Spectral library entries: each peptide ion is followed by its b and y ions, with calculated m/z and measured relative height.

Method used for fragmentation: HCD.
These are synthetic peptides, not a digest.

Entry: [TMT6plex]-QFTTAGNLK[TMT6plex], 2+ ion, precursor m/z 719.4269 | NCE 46
358.229 (100) <b(1)>,
376.276 (42) <y(1)>,
505.297 (36) <b(2)>,
606.345 (24) <b(3)>,
489.360 (16) <y(2)>,
707.393 (15) <b(4)>,
660.424 (12) <y(4)>,
731.461 (9) <y(5)>,
949.494 (8) <b(7)>,
778.430 (7) <b(5)>,
835.451 (7) <b(6)>,
603.403 (6) <y(3)>,
832.509 (5) <y(6)>,
366.234 (2) <y(5)^2>,
933.557 (2) <y(7)>,
1080.625 (2) <y(8)>

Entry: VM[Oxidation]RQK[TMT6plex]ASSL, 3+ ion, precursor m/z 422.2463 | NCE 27
523.803 (100) <b(7)^2>,
567.319 (100) <b(8)^2>,
583.332 (99) <y(8)^2>,
480.287 (72) <b(6)^2>,
509.814 (67) <y(7)^2>,
219.134 (57) <y(2)>,
444.768 (47) <b(5)^2>,
132.102 (44) <y(1)>,
306.166 (8) <y(3)>,
266.139 (3) <b(4)^2>,
403.212 (3) <b(3)>,
247.111 (2) <b(2)>

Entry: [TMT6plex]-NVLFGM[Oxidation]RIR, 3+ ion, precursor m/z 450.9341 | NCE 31
443.282 (100) <b(2)>,
556.366 (59) <b(3)>,
175.119 (32) <y(1)>,
344.213 (22) <b(1)>,
532.300 (14) <b(7)^2>,
288.203 (8) <y(2)>,
703.434 (8) <b(4)>,
222.656 (5) <y(3)^2>,
588.842 (5) <b(8)^2>,
760.456 (5) <b(5)>

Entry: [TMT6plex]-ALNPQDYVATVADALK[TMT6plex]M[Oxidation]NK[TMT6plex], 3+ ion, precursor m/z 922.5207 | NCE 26
528.334 (100) <b(3)>,
589.870 (80) <y(6)^2>,
868.473 (70) <b(6)>,
1119.614 (54) <y(16)^2>,
414.291 (38) <b(2)>,
949.545 (37) <y(13)^2>,
301.207 (34) <b(1)>,
1587.822 (24) <b(13)>,
1065.104 (22) <b(16)^2>,
1031.536 (21) <b(7)>,
1201.641 (20) <b(9)>,
376.276 (18) <y(1)>,
1176.635 (18) <y(17)^2>,
1130.604 (17) <b(8)>,
1364.797 (17) <y(8)>,
818.479 (14) <y(11)^2>,
490.319 (13) <y(2)>,
994.612 (13) <y(4)>,
637.354 (12) <y(3)>,
753.446 (11) <b(5)>,
1233.177 (11) <y(18)^2>,
1293.760 (10) <y(7)>,
647.384 (9) <y(7)^2>,
782.960 (9) <y(10)^2>,
1178.733 (9) <y(6)>,
682.902 (8) <y(8)^2>,
1302.689 (8) <b(10)>,
1007.058 (7) <y(14)^2>,
1138.622 (7) <b(17)^2>,
1195.643 (7) <b(18)^2>,
497.810 (6) <y(4)^2>,
868.013 (6) <y(12)^2>,
1107.696 (6) <y(5)>,
732.436 (5) <y(9)^2>,
1472.795 (5) <b(12)>,
1564.913 (5) <y(10)>,
554.352 (4) <y(5)^2>,
1463.866 (4) <y(9)>,
1635.950 (4) <y(11)>,
625.387 (3) <b(4)>,
1071.088 (3) <y(15)^2>,
1401.758 (3) <b(11)>,
1771.943 (3) <b(15)>,
1658.859 (2) <b(14)>

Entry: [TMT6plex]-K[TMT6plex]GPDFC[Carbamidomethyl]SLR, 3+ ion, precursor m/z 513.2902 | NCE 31
428.768 (100) <b(4)^2>,
682.334 (54) <y(5)>,
625.834 (33) <b(7)^2>,
175.119 (29) <y(1)>,
582.318 (14) <b(6)^2>,
294.218 (9) <b(1)^2>,
951.435 (9) <y(8)>,
502.302 (8) <b(5)^2>,
322.728 (7) <b(2)^2>,
894.414 (4) <y(7)>,
535.266 (3) <y(4)>,
288.203 (2) <y(2)>,
375.235 (2) <y(3)>,
797.361 (2) <y(6)>,
587.428 (1) <b(1)>

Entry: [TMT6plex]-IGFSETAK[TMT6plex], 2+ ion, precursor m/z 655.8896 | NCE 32
968.525 (100) <y(7)>,
343.254 (60) <b(1)>,
764.435 (45) <y(5)>,
548.361 (36) <y(3)>,
376.276 (32) <y(1)>,
547.344 (29) <b(3)>,
400.276 (26) <b(2)>,
763.419 (24) <b(5)>,
447.313 (20) <y(2)>,
911.504 (20) <y(6)>,
864.466 (19) <b(6)>,
634.376 (18) <b(4)>,
677.403 (18) <y(4)>,
935.504 (16) <b(7)>

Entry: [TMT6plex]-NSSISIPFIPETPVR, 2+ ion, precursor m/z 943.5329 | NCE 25
1055.588 (100) <y(9)>,
831.477 (91) <b(6)>,
698.383 (48) <y(6)>,
472.288 (39) <y(4)>,
1188.683 (32) <b(9)>,
718.393 (31) <b(5)>,
631.361 (23) <b(4)>,
1255.704 (22) <y(11)>,
344.213 (13) <b(1)>,
518.277 (13) <b(3)>,
1414.778 (13) <b(11)>,
175.119 (10) <y(1)>,
431.245 (10) <b(2)>,
1075.599 (10) <b(8)>,
928.530 (8) <b(7)>,
371.240 (7) <y(3)>,
1168.672 (7) <y(10)>,
1368.789 (6) <y(12)>,
1542.853 (6) <y(14)>,
1455.821 (5) <y(13)>,
811.467 (4) <y(7)>,
958.536 (2) <y(8)>,
1515.826 (2) <b(12)>,
1711.947 (2) <b(14)>

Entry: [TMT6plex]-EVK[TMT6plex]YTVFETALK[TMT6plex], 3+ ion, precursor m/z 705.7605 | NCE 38
376.276 (100) <y(1)>,
540.329 (91) <b(5)^2>,
589.863 (54) <b(6)^2>,
489.360 (52) <y(2)>,
661.445 (44) <y(4)>,
727.918 (42) <b(8)^2>,
663.397 (41) <b(7)^2>,
560.397 (40) <y(3)>,
937.556 (37) <y(6)>,
359.213 (35) <b(1)>,
790.487 (34) <y(5)>,
778.442 (30) <b(9)^2>,
879.034 (22) <y(11)^2>,
489.805 (20) <b(4)^2>,
408.273 (17) <b(3)^2>,
813.961 (17) <b(10)^2>,
978.602 (14) <b(4)>,
458.281 (13) <b(2)>,
870.503 (11) <b(11)^2>,
1036.624 (10) <y(7)>